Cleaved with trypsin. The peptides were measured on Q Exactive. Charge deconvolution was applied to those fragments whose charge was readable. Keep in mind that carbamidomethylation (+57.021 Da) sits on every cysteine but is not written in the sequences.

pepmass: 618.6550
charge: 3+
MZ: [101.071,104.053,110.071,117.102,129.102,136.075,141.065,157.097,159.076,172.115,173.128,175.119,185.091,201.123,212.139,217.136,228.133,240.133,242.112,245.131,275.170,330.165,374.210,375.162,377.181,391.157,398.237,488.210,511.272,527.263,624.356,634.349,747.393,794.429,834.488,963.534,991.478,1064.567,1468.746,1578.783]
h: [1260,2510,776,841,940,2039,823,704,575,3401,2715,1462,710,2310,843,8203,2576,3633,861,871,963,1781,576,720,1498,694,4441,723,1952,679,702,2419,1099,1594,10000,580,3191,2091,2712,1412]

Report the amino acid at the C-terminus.
R, arginine.

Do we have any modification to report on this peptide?
No modification to report.

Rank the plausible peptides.
GTVQPSGYTEPLLHQAR [99%]

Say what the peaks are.
101.071	imm(Q)
110.071	imm(H)
136.075	imm(Y)
141.065	b2-H2O
159.076	b2
175.119	y1
240.133	b3-H2O
242.112	internal PSG
374.210	y3
511.272	y4
624.356	y5
834.488	y7
963.534	y8
1064.567	y9
1468.746	y13
1578.783	y14-H2O

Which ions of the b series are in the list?
b2.